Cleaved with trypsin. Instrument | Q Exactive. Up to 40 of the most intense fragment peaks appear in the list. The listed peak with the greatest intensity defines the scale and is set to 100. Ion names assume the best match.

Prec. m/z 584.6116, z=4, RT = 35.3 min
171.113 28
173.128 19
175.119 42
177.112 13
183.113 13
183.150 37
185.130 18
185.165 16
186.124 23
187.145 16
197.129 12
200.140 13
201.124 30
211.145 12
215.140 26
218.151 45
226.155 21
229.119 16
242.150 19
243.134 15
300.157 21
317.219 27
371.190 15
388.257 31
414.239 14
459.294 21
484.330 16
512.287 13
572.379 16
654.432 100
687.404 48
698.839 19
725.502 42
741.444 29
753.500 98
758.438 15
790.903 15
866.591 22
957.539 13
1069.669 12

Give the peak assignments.
218.15 [y2 +AK], 317.22 [y3 +V], 388.26 [y4 +A], 459.29 [y5 +A], 572.38 [y6 +L], 687.40 [y7 +D], 758.44 [y8 +A], 957.54 [y10 +QA], 741.44 [y22^3], 484.33 [b4], 654.43 [b6 +IG], 753.50 [b7 +V], 866.59 [b8 +L], 200.14 [y2-18], 201.12 [y2-17], 725.50 [a7], 171.11 [int IG], 185.13 [int LA], 186.12 [int GK], 187.15 [int IT-28], 197.13 [int IT-18], 215.14 [int IT], 229.12 [int DL], 242.15 [int AAV], 243.13 [int LE], 300.16 [int LEG]

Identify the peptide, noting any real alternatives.
IRITIGVLEGKVVQAADLAAVAK [confident]

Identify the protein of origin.
Multifunctional fusion protein (rplJL, A0A0K2G9H7), residues 107 to 129.

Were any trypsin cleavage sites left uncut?
2, on the C-terminal side of R2 and K11.